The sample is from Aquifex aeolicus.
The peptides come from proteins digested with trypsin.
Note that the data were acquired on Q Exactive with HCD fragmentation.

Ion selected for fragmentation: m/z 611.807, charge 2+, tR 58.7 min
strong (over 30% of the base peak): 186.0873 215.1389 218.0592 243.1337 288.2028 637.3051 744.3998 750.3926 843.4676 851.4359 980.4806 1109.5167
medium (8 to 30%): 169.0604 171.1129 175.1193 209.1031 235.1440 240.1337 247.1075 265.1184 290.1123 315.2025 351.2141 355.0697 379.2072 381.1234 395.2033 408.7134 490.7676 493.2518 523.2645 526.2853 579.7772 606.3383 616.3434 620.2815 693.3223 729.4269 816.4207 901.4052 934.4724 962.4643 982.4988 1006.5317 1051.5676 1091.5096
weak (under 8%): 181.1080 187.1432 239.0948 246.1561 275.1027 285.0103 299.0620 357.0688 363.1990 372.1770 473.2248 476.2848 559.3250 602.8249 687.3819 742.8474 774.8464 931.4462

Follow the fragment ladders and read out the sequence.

Precursor m/z 611.807 at 2+ works out to 1221.599 Da neutral mass.

The y ladder begins at 19.018 (water plus a proton) and is read from the C-terminus:
y1 175.1193: +156.1015 = R
y3 395.2033: +220.0840 = tentatively G + Y, order unknown
y4 523.2645: +128.0612 = Q
y5 637.3051: +114.0406 = N
y6 750.3926: +113.0875 = L/I
y7 851.4359: +101.0433 = T
y8 980.4806: +129.0447 = E
y9 1109.5167: +129.0361 = E
From: last y ion; to: whole peptide (MH+); difference: 113.09 = L/I

b series read N-terminus first; origin at a proton (1.007):
b2 243.1337: +242.1264 = tentatively E + L/I, or K + N, order unknown
b3 372.1770: +129.0433 = E
b4 473.2248: +101.0478 = T

Partial sequence: LEETLNQ{220.0840}R. Any L could be I.

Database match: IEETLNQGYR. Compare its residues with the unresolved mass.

Gap 220.0840 -> GY (220.085)
Peptide mass: 1221.599 Da (calculated).

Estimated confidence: 99%
Peak labels: {"y(1) +R": 175.1193, "y(3) +GY": 395.2033, "y(4) +Q": 523.2645, "y(5) +N": 637.3051, "y(6) +L": 750.3926, "y(7) +T": 851.4359, "y(8) +E": 980.4806, "y(9) +E": 1109.5167, "b(2) +IE": 243.1337, "b(3) +E": 372.1770, "b(4) +T": 473.2248, "y(5)-NH3": 620.2815, "y(8)-H2O": 962.4643, "y(9)-H2O": 1091.5096, "a(2)": 215.1389}